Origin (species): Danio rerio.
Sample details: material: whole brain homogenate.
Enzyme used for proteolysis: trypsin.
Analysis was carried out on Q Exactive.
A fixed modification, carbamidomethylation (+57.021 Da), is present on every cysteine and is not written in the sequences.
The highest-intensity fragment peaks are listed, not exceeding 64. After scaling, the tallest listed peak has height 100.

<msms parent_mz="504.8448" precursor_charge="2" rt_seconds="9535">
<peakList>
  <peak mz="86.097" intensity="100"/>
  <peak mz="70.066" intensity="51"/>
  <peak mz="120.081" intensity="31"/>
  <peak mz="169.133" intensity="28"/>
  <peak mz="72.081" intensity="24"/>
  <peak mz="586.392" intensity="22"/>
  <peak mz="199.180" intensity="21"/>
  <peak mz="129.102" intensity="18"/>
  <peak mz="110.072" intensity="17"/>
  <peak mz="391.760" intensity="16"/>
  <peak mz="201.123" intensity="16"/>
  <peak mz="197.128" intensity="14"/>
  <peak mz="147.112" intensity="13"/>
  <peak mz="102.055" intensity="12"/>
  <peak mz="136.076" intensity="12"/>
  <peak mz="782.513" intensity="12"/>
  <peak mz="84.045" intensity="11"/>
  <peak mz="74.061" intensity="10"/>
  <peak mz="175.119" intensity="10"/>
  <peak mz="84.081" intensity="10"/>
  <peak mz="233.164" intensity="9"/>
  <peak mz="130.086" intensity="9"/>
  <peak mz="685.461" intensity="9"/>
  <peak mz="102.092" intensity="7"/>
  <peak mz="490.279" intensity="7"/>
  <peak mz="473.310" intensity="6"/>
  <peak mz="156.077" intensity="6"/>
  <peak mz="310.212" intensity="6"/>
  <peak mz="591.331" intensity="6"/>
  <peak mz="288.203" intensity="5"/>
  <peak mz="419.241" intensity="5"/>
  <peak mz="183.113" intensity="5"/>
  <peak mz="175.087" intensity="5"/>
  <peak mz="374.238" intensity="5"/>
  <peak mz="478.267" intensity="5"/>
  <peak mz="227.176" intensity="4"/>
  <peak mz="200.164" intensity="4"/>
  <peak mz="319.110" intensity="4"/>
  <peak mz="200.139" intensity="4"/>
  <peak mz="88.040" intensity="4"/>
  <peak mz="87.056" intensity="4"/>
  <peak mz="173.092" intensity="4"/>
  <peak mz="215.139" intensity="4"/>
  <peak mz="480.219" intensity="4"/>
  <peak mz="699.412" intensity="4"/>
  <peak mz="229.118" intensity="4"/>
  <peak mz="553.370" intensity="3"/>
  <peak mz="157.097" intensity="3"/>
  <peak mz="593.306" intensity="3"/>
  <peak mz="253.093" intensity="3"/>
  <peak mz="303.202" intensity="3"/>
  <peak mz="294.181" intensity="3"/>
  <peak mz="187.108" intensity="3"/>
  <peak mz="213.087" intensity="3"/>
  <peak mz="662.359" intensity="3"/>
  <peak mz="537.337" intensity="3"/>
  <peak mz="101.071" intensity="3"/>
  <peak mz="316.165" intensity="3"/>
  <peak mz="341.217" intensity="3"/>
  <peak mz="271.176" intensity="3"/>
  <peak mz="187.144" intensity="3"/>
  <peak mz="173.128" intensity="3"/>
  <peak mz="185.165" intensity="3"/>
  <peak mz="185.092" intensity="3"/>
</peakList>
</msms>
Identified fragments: y1 +K at 147.112, y3 +GV at 303.202, y4 +A at 374.238, y5 +V at 473.310, y6 +L at 586.392, y7 +V at 685.461, y8 +P at 782.513, y8^2 at 391.760, b2 +LL at 227.176, y1-H2O at 129.102, y1-NH3 at 130.086, a2 at 199.180, internal GV at 157.097, internal PV-CO at 169.133, internal PV at 197.128, internal LPV at 310.212, internal LVAG at 341.217, internal PVLVAG at 537.337, imm. P at 70.066, imm. V at 72.081, imm. K-NH3 at 84.081, imm. L/I at 86.097
Best hit: LLPVLVAGVK
P(correct): 99%
Formula: C49H89N11O11 | Calculated monoisotopic mass: 1007.6743 Da | Precursor mass error: +0.7 ppm | Explained intensity: 60% | Backbone bonds with an ion: 7 of 9 | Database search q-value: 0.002 | Protein match: Importin-4 isoform X1 (ipo4, A0AC58IRC5) | Protein positions: 920-929 | Protein's organism: Danio rerio